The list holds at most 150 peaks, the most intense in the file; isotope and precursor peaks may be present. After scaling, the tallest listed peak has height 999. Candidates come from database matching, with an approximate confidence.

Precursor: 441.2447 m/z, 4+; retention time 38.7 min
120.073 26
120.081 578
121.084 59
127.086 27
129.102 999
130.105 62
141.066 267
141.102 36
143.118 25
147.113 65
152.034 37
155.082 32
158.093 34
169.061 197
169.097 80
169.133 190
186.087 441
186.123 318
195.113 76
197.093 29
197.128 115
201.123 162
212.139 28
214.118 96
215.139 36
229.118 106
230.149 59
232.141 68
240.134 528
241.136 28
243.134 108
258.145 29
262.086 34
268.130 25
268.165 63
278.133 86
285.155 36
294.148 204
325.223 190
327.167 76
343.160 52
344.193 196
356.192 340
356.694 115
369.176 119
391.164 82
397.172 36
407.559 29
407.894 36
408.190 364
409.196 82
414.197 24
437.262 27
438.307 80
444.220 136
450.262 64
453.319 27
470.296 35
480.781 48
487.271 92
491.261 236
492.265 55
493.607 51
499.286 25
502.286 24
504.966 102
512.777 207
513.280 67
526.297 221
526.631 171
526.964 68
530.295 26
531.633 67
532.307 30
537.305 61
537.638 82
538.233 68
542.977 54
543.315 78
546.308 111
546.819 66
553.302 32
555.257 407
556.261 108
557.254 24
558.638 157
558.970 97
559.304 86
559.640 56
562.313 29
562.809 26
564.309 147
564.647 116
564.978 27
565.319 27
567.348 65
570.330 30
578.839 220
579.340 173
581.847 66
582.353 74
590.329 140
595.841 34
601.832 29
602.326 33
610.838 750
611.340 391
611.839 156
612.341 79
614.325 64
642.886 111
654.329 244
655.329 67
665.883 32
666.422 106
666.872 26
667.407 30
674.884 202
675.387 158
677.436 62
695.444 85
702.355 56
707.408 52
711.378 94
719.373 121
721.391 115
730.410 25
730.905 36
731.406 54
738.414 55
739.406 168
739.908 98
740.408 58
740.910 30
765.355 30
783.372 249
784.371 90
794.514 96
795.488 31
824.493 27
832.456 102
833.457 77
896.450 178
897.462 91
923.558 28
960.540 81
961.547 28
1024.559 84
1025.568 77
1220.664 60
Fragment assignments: 147.113 y1 +K, 294.148 y2 +M(ox), 408.190 y3 +N, 555.257 y4 +F, 278.133 y4^2, 654.329 y5 +V, 783.372 y6 +E, 896.450 y7 +L, 1024.559 y8 +K, 512.777 y8^2, 562.313 y9^2 +V, 1220.664 y10 +P, 610.838 y10^2, 407.559 y10^3, 674.884 y11^2 +K, 450.262 y11^3, 739.406 y12^2 +E, 526.297 y13^3 +V, 564.309 y14^3 +N, 186.087 b2 +AN, 285.155 b3 +V, 414.197 b4 +E, 738.414 b7 +KPV, 129.102 y1-H2O, 230.149 y2-CH4SO, 344.193 y3-CH4SO, 391.164 y3-NH3, 491.261 y4-CH4SO, 538.233 y4-NH3, 590.329 y5-CH4SO, 719.373 y6-CH4SO, 765.355 y6-H2O, 832.456 y7-CH4SO, 480.781 y8-CH4SO^2, 553.302 y9-H2O^2, 578.839 y10-CH4SO^2, 601.832 y10-H2O^2, 602.326 y10-NH3^2, 642.886 y11-CH4SO^2, 665.883 y11-H2O^2, 707.408 y12-CH4SO^2, 730.410 y12-H2O^2, 169.061 b2-NH3, 268.130 b3-NH3, 397.172 b4-NH3, 721.391 b7-NH3, 546.308 b10-NH3^2, 595.841 b11-NH3^2, 158.093 a2, 169.133 int(PV-CO), 186.123 int(NV-CO), 197.128 int(PV), 201.123 int(VE-CO), 214.118 int(NV), 215.139 int(LE-CO), 229.118 int(VE), 240.134 int(EK-H2O), 243.134 int(LE), 258.145 int(EK), 262.086 int(NM(ox)), 325.223 int(KPV), 343.160 int(NVE), 438.307 int(PVKL), 453.319 int(KPVK), 470.296 int(VKLE), 567.348 int(PVKLE), 666.422 int(PVKLEV), 120.081 imm(F), 121.084 imm(F) iso1, 130.105 y1-H2O iso1, 241.136 int(EK-H2O) iso1, 407.894 y10^3 iso1, 409.196 y3 iso1, 492.265 y4-CH4SO iso1, 513.280 y8^2 iso1, 526.631 y13^3 iso1, 526.964 y13^3 iso2, 556.261 y4 iso1, 564.647 y14^3 iso1, 564.978 y14^3 iso2, 579.340 y10-CH4SO^2 iso1, 611.340 y10^2 iso1, 611.839 y10^2 iso2, 612.341 y10^2 iso3, 655.329 y5 iso1, 675.387 y11^2 iso1, 730.905 y12-H2O^2 iso1, 731.406 y12-H2O^2 iso2, 739.908 y12^2 iso1, 740.408 y12^2 iso2, 740.910 y12^2 iso3, 784.371 y6 iso1, 833.457 y7-CH4SO iso1, 1025.568 y8 iso1
Possible peptides: {"ANVEKPVKLEVFNM(ox)K": "almost certain, 99%"}
Molecular formula: C79H132N20O23S
Calculated mass: 1760.9495 Da
Share of listed intensity explained: 77%
Species: Homo sapiens

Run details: Sample organism: Homo sapiens. Digest: trypsin. The peptide ions were fragmented by HCD.